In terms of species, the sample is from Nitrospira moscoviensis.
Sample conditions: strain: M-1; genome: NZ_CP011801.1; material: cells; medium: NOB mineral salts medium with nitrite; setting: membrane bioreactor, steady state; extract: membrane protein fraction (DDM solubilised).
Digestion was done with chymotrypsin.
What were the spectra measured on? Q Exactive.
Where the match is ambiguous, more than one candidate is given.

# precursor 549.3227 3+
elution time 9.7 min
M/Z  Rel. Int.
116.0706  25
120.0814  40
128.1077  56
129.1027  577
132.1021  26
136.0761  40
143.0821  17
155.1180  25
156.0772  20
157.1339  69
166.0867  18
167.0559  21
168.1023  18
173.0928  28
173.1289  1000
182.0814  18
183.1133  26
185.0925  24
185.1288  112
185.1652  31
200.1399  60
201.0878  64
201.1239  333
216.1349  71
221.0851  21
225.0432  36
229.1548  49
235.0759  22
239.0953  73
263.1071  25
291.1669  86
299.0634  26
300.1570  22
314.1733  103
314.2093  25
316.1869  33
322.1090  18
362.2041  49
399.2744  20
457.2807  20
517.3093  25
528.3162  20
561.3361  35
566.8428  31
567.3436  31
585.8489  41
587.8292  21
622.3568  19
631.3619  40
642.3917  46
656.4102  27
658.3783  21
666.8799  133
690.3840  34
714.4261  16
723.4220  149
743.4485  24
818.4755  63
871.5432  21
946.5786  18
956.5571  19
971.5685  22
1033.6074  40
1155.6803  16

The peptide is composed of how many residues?
16 residues.

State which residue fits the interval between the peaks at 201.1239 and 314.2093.
Gap of 113.0854 observed, consistent with residue mass 113.0841 for leucine or isoleucine (L/I).

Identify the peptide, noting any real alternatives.
- TVIAEVSKKEAKAKGS, high

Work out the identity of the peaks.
{"157.13": "internal IA-28", "173.09": "y_4-17^2+", "173.13": "a_2", "183.11": "b_2-18", "185.13": "internal IA", "200.14": "internal AK", "201.09": "internal AE", "201.12": "b_2", "216.13": "internal SK", "291.17": "y_3", "300.16": "internal AEV", "314.17": "internal IAE", "314.21": "b_3", "362.20": "y_4", "399.27": "internal AKAK", "457.28": "internal KKEA", "517.31": "y_10^2+", "561.34": "y_6", "566.84": "y_11^2+", "567.34": "y_11^2+ isotope", "622.36": "y_12-18^2+", "631.36": "y_12^2+", "666.88": "y_13^2+", "690.38": "y_7", "714.43": "y_14-18^2+", "723.42": "y_14^2+", "818.48": "y_8", "946.58": "y_9", "1033.61": "y_10"}

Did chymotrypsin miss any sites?
It has none.